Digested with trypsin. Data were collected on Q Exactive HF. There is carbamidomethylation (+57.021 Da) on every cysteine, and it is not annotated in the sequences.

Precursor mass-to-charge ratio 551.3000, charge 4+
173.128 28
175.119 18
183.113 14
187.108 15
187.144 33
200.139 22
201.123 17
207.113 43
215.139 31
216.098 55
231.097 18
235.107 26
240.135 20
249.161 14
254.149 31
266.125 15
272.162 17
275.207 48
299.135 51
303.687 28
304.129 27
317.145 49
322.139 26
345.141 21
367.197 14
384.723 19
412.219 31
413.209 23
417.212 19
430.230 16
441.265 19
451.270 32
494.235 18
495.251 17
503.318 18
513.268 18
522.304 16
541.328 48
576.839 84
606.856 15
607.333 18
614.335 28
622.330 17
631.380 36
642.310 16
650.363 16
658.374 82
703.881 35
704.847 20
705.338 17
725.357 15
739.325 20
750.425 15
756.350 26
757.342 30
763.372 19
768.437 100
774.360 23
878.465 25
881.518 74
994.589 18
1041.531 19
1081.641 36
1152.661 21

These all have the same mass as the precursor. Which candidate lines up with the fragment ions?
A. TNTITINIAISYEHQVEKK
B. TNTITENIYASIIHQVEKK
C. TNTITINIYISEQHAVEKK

Answer: B, TNTITENIYASIIHQVEKK. Compare the matched b and y ions: 8 for A, 17 for B and 5 for C.

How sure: high
Fragment annotation: int SI-CO at 173.128 | int SI-H2O at 183.113 | int TI-CO at 187.144 | int SI at 201.123 | int YA-CO at 207.113 | int TI at 215.139 | b2+ at 216.098 | int TE at 231.097 | int YA at 235.107 | int ASI-H2O at 254.149 | int HQ at 266.125 | int ASI at 272.162 | y2+ at 275.207 | b3-H2O+ at 299.135 | int YAS-H2O at 304.129 | b3+ at 317.145 | int YAS at 322.139 | int TEN at 345.141 | y6++ at 384.723 | b4-H2O+ at 412.219 | b4-NH3+ at 413.209 | b4+ at 430.230 | y7++ at 441.265 | int HQVE at 494.235 | y4+ at 503.318 | b5-H2O+ at 513.268 | y9++ at 541.328 | y10++ at 576.839 | y5+ at 631.380 | b6-H2O+ at 642.310 | y11++ at 658.374 | y6-H2O+ at 750.425 | b7-H2O+ at 756.350 | b7-NH3+ at 757.342 | y6+ at 768.437 | b7+ at 774.360 | y15-NH3++ at 878.465 | y7+ at 881.518 | y8+ at 994.589 | y9+ at 1081.641 | y10+ at 1152.661